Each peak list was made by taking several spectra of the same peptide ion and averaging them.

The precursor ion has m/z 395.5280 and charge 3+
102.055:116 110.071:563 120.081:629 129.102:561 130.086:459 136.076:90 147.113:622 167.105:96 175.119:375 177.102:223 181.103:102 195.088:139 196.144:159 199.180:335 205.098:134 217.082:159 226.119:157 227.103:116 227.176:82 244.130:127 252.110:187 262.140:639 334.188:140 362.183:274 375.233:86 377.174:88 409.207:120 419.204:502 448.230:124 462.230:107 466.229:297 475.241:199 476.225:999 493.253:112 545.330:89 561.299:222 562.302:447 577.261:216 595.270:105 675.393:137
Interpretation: QLHGGPEGFDK
Estimated probability: 0.99
Runners-up: none found
Modifications: none
Theoretical neutral mass: 1183.5622 Da
Matched intensity: 72%
Backbone bonds with an ion: 6 of 10
Assigned peaks:
476.225: b5-NH3
262.140: y2
120.081: imm. F
147.113: y1
110.071: imm. H
129.102: y1-H2O
419.204: b4-NH3
130.086: y1-NH3
466.229: y4
362.183: b3-NH3
177.102: int(GF-CO)
577.261: y5-H2O
475.241: b5-H2O
252.110: int(HGG)
195.088: int(HG)
205.098: int(GF)
244.130: y2-H2O
409.207: y3
102.055: imm. E
227.103: int(PE)
493.253: b5
595.270: y5
181.103: b3-H2O^2

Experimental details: In terms of species, the sample is from Escherichia coli. For these spectra the fragmentation method was HCD.